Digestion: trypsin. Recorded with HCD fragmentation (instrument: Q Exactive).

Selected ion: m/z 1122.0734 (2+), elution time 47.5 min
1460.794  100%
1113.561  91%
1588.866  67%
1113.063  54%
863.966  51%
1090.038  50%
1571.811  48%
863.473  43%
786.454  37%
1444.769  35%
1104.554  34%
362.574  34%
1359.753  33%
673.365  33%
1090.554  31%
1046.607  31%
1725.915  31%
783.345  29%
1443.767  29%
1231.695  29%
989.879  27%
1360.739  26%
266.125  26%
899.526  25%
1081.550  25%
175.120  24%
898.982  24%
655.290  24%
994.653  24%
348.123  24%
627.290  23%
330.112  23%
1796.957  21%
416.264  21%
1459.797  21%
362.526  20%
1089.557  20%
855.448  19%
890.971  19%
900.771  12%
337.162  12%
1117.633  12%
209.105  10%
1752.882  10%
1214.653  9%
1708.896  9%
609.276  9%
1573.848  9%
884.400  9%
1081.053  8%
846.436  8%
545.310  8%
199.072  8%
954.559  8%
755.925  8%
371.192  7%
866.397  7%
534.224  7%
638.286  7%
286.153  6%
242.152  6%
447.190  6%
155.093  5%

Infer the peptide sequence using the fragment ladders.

Taking the precursor at m/z 1122.0734 with its charge of 2+, we get a neutral mass of 2242.132 Da.

Series: y; read from: C-terminus; start: water plus a proton (19.018):
y1 175.120: +156.102 = R
y3 416.264: +241.144 = tentatively L/I + Q, order unknown
y4 545.310: +129.046 = E
y5 673.365: +128.055 = Q
y6 786.454: +113.089 = L/I
y7 899.526: +113.072 = L/I
y8 1046.607: +147.081 = F
y9 1117.633: +71.026 = A
y10 1231.695: +114.062 = N
y11 1359.753: +128.058 = Q
y12 1460.794: +101.041 = T
y13 1588.866: +128.072 = Q
y14 1725.915: +137.049 = H
y15 1796.957: +71.042 = A
MH+ - last y ion: 446.18 = an unassigned stretch

b ions, from the N-terminus, starting at a proton (1.007):
b ion 348.123: +347.116 = an unassigned stretch
b ion 447.190: +99.067 = V
b ion 655.290: +208.100 = tentatively A + H, order unknown
b ion 783.345: +128.055 = Q
b ion 884.400: +101.055 = T

So far the sequence reads (347.116 Da)VAHQTQNAFLLQE(241.144 Da)R, with masses in place of the unread parts. Any L could be I.

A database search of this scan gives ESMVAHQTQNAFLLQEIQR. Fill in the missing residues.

347.116 Da is ESM, whose residues add up to 347.115.
241.144 Da is IQ, whose residues add up to 241.143.
Total: 2242.116 Da calculated, 2242.132 Da from the precursor.

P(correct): 99%
Peak annotations: 175.120 y1 | 416.264 y3 | 545.310 y4 | 673.365 y5 | 786.454 y6 | 899.526 y7 | 1046.607 y8 | 1117.633 y9 | 1231.695 y10 | 1359.753 y11 | 1460.794 y12 | 1588.866 y13 | 1725.915 y14 | 863.473 y14++ | 1796.957 y15 | 898.982 y15++ | 348.123 b3 | 447.190 b4 | 655.290 b6 | 783.345 b7 | 884.400 b8 | 286.153 y2-NH3 | 1214.653 y10-NH3 | 1443.767 y12-NH3 | 1571.811 y13-NH3 | 1708.896 y14-NH3 | 199.072 b2-H2O | 330.112 b3-H2O | 866.397 b8-H2O | 1113.063 p-H2O++ | 1113.561 p-NH3++ | 209.105 internal-AH | 242.152 internal-LQ | 266.125 internal-HQ | 337.162 internal-AHQ | 371.192 internal-LQE | 1444.769 y12-NH3 13C